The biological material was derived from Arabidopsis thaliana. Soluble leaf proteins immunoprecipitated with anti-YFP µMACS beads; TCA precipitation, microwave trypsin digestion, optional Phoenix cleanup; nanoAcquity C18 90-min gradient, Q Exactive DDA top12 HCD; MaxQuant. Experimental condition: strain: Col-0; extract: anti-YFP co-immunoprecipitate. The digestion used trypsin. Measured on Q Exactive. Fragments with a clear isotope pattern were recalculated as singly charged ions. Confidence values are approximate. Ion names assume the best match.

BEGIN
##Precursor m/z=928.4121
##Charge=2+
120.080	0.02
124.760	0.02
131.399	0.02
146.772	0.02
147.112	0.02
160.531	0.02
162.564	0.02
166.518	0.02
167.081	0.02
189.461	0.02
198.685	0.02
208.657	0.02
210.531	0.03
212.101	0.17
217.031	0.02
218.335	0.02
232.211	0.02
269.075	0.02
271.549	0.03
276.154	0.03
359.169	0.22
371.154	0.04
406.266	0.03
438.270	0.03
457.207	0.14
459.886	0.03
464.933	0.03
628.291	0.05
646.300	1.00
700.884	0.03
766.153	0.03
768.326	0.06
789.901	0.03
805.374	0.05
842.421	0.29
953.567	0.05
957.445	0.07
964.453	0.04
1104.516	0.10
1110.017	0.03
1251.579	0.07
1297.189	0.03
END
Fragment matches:
imm. F 120.08
y1 147.11
int PN 212.10
y2 276.15
int PNF 359.17
int PGTD 371.15
y6-H2O 628.29
y6 646.30
int PNFFFD 768.33
y14^2 805.37
y8 842.42
y9 957.45
y10 1104.52
y11 1251.58
Best candidate: DMPNFFFDPVPGTDEK (prob. 0.99)
Precursor error: -2.0 ppm | Bond coverage: 8 of 15 | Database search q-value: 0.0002 | Protein: Probable disease resistance protein At5g45510 (At5g45510, Q8VZC7) | Protein positions: 372-387 | Precursor neutral mass: 1854.810 Da